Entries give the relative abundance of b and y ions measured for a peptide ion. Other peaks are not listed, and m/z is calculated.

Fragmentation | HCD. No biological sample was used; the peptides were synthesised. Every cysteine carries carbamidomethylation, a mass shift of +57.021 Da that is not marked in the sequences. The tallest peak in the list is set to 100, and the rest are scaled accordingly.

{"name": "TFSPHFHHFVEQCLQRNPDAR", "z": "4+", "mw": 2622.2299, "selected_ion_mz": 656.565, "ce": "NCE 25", "mzs": [246.16,249.12,336.16,496.23,569.76,570.27,590.62,619.30,629.31,636.31,685.33,693.83,731.02,743.36,763.37,792.38,793.37,816.90,841.40,854.39,953.96,1027.49], "intensities": [52,26,7,9,3,3,10,3,3,3,9,7,21,14,45,100,45,16,7,3,3,3], "annotation": ["y2","b2","b3","b8^2","b9^2","b5","y14^3","b10^2","y10^2","y15^3","y16^3","y11^2","y17^3","y12^2","y18^3","y19^3","b19^3","y13^2","y20^3","b7","y15^2","y16^2"]}

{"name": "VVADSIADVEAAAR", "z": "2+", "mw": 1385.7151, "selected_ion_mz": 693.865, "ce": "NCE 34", "mzs": [175.12,199.14,246.16,270.18,317.19,385.21,388.23,472.24,517.27,585.32,616.34,731.37,802.41,915.49,1002.52,1117.55,1188.59,1287.65], "intensities": [13,79,5,11,6,10,22,6,18,2,45,39,100,25,36,30,76,3], "annotation": ["y1","b2","y2","b3","y3","b4","y4","b5","y5","b6","y6","y7","y8","y9","y10","y11","y12","y13"]}

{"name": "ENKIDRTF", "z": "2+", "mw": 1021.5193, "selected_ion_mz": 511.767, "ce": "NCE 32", "mzs": [166.09,243.14,244.09,267.13,390.22,423.24,429.23,447.25,485.27,538.26,651.35,779.44,857.45], "intensities": [23,5,6,6,24,19,21,16,4,85,100,31,5], "annotation": ["y1","b4^2","b2","y2","y6^2","y3","b7^2","y7^2","b4","y4","y5","y6","b7"]}

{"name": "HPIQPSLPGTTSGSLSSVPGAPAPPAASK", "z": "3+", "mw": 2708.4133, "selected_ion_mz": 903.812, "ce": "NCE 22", "mzs": [234.14,235.12,305.18,369.71,476.26,482.27,531.80,570.32,637.33,680.85,737.39,738.41,773.43,780.90,809.45,824.42,866.47,873.95,963.53,969.00,986.51,1028.55,1062.59,1129.60,1149.63,1216.63,1236.66,1360.69,1746.90], "intensities": [2,2,1,2,3,25,2,12,2,8,9,17,20,11,2,2,2,9,100,2,3,2,4,2,4,1,4,1,6], "annotation": ["y2","b2","y3","y8^2","b4","y11^2","y12^2","y6","b13^2","b14^2","b15^2","y8","b7","b16^2","y9","b17^2","y10","b18^2","y11","y22^2","b21^2","b10","y12","b11","y13","b12","y14","b14","b18"]}

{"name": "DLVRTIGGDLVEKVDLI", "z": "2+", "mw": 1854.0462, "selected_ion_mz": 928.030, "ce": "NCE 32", "mzs": [229.12,245.19,328.19,464.25,484.29,520.79,570.32,585.34,587.38,634.85,698.42,698.89,716.42,748.43,755.44,805.94,812.46,813.97,815.49,862.48,870.52,927.49,1040.57,1139.64,1268.68,1396.78], "intensities": [11,4,6,3,6,5,3,12,12,1,12,5,7,58,7,100,5,1,2,21,3,49,29,44,40,6], "annotation": ["b2","y2","b3","b9^2","b4","b10^2","b11^2","b5","y5","b12^2","b6","b13^2","y6","b14^2","b7","b15^2","b8","y15^2","y7","b16^2","y16^2","b9","b10","b11","b12","b13"]}

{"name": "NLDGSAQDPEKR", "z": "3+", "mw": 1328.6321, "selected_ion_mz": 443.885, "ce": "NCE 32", "mzs": [175.12,228.13,265.16,303.21,322.67,386.70,422.22,432.26,465.74,494.25,529.31,551.76,608.30,644.34,772.39,843.43,930.46,987.49], "intensities": [34,9,29,35,2,4,20,6,24,30,100,39,2,31,28,13,3,5], "annotation": ["y1","b2","y4^2","y2","y5^2","y6^2","y7^2","y3","y8^2","y9^2","y4","y10^2","y11^2","y5","y6","y7","y8","y9"]}

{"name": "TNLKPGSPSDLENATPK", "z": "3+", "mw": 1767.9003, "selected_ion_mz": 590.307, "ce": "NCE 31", "mzs": [147.11,216.10,244.17,329.18,345.21,349.70,386.71,398.22,416.25,441.74,457.28,499.25,530.29,536.27,579.79,608.30,611.35,656.82,659.34,677.34,698.38,712.85,720.87,772.42,777.41,834.43,882.47,887.45,974.48,997.49,1071.53,1110.58,1158.56,1215.59,1239.62,1312.64], "intensities": [10,82,100,27,23,3,5,10,10,4,6,13,48,48,3,3,2,42,84,1,41,2,28,40,15,9,4,56,44,37,18,3,3,4,2,27], "annotation": ["y1","b2","y2","b3","y3","b7^2","y7^2","b8^2","y4","b9^2","b4","b10^2","y5","y10^2","y11^2","y12^2","b6","y13^2","y6","b13^2","b7","b14^2","y14^2","y7","y15^2","y16^2","b9","y8","y9","b10","y10","b11","y11","y12","b12","y13"]}

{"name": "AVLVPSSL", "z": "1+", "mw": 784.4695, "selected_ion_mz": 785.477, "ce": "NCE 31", "mzs": [171.11,219.13,284.20,306.17,383.27,403.22,502.29], "intensities": [26,10,91,10,9,100,10], "annotation": ["b2","y2","b3","y3","b4","y4","y5"]}

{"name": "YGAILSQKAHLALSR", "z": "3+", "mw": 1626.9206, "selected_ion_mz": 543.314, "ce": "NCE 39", "mzs": [175.12,221.09,262.15,292.13,348.71,375.24,384.23,405.21,446.27,448.28,512.31,518.30,555.82,559.36,612.36,668.91,696.42,704.43,732.94,767.45,895.55,1023.61,1110.64,1223.72], "intensities": [29,100,9,53,9,11,3,6,39,17,5,2,37,43,28,5,57,4,5,73,36,10,27,7], "annotation": ["y1","b2","y2","b3","y6^2","y3","y7^2","b4","y4","y8^2","y9^2","b5","y10^2","y5","y11^2","y12^2","y6","y13^2","y14^2","y7","y8","y9","y10","y11"]}